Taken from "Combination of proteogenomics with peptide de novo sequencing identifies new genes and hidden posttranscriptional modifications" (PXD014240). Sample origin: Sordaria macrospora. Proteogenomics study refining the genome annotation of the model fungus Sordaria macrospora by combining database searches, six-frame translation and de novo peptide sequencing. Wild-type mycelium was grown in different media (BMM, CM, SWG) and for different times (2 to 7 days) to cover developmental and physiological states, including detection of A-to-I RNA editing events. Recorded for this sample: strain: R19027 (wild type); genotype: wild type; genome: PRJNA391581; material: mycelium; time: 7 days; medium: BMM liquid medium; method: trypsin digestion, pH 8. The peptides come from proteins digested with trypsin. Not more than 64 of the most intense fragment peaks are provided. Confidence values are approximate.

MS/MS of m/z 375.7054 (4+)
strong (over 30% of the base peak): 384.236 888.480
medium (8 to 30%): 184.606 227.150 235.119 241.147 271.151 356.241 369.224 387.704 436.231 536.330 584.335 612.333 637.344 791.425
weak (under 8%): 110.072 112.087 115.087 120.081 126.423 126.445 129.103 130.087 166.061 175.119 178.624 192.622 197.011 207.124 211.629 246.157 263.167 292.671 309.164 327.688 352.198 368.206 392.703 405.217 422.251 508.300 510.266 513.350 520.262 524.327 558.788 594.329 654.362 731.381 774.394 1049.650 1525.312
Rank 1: GGRLPMPHERPPR, probability 99%
Elemental formula: C64H106N24O16S | Bond coverage: 9 of 12 | Source protein: Translation machinery-associated protein 20 (SMACR_03761, A0A8S8ZH57) | Protein positions: 122-134 | Observed mass: 1498.792 Da | Residues whose order the peaks leave open: G1-R3
Identified fragments: 110.07 = immonium H, 112.09 = immonium R-NH3, 175.12 = y1, 192.62 = b4++, 207.12 = internal PH-CO, 235.12 = internal PH, 241.15 = b5++, 263.17 = y4++, 271.15 = b3, 327.69 = y5++, 352.20 = y3-NH3, 356.24 = a4, 369.22 = y3, 384.24 = b4, 387.70 = y6-NH3++, 436.23 = y7-NH3++, 508.30 = y4-NH3, 510.27 = y8++, 520.26 = internal PHER, 558.79 = y9++, 584.34 = a6, 594.33 = b6-H2O, 612.33 = b6, 637.34 = y5-NH3, 654.36 = y5, 774.39 = y6-NH3, 791.43 = y6, 888.48 = y7